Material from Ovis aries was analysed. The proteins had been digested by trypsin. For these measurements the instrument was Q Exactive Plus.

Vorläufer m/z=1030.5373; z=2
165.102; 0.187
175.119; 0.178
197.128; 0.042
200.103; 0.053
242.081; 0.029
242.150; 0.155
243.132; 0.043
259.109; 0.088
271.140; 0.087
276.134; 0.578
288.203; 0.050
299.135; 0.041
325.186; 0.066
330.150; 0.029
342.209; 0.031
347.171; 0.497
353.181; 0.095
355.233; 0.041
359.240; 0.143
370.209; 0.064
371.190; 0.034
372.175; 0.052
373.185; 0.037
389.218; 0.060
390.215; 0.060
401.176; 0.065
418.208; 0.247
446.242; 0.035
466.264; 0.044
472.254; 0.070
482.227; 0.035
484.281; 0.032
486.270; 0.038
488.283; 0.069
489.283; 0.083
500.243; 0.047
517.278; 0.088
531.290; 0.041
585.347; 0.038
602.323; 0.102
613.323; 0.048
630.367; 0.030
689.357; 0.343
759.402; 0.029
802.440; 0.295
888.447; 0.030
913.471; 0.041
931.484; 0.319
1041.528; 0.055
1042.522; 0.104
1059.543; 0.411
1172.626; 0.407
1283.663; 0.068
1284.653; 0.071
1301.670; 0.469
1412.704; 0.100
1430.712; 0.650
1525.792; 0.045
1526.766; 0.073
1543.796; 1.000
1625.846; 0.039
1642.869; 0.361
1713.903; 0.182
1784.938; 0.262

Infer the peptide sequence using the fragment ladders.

The precursor's neutral mass is 2059.060 Da, given m/z 1030.5373 and charge 2+.

y ladder (C-terminus first), start = water + proton (19.018):
y1 175.119: +156.101 = R
y2 288.203: +113.084 = L/I
y3 359.240: +71.037 = A
y4 488.283: +129.043 = E
y5 602.323: +114.040 = N
y6 689.357: +87.034 = S
y7 802.440: +113.083 = L/I
y8 931.484: +129.044 = E
y9 1059.543: +128.059 = Q
y10 1172.626: +113.083 = L/I
y11 1301.670: +129.044 = E
y12 1430.712: +129.042 = E
y13 1543.796: +113.084 = L/I
y14 1642.869: +99.073 = V
y15 1713.903: +71.034 = A
y16 1784.938: +71.035 = A
Spacing between the final y ion and MH+: 275.13 = a gap that could be F + Q, or K + M(+15.99)

Reading the b ions from the N-terminus, with a proton (1.007) as the start:
b2 276.134: +275.127 = a gap that could be F + Q, or K + M(+15.99)
b3 347.171: +71.037 = A
b4 418.208: +71.037 = A
b5 517.278: +99.070 = V
b6 630.367: +113.089 = L/I
b7 759.402: +129.035 = E
b8 888.447: +129.045 = E

These steps get as far as [gap 275.127]AAVLEELQELSNEALR, leaving the gaps open. Any L could be I.

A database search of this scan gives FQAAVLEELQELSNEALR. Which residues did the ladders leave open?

275.127 = FQ (calculated 275.127)
Total: 2059.059 Da calculated, 2059.060 Da from the precursor.

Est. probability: 0.99
Fragment matches: 1543.796 y13, 1430.712 y12, 276.134 b2, 347.171 b3, 1301.670 y11, 1059.543 y9, 1172.626 y10, 1642.869 y14, 689.357 y6, 931.484 y8, 802.440 y7, 1784.938 y16, 418.208 b4, 1713.903 y15, 175.119 y1, 242.150 internal-LQ, 359.240 y3, 1042.522 y9-NH3, 602.323 y5, 1412.704 y12-H2O, 353.181 internal-ELQ-H2O, 259.109 b2-NH3, 517.278 b5, 271.140 internal-QAA, 489.283 a5, 1526.766 y13-NH3, 1284.653 y11-NH3, 488.283 y4, 1283.663 y11-H2O, 370.209 internal-QAAV, 390.215 a4, 1041.528 y9-H2O, 200.103 internal-QA, 372.175 internal-LEE, 288.203 y2, 1525.792 y13-H2O, 243.132 internal-LE, 355.233 internal-AAVL, 913.471 y8-H2O, 1625.846 y14-NH3, 371.190 internal-ELQ, 888.447 b8, 630.367 b6, 759.402 b7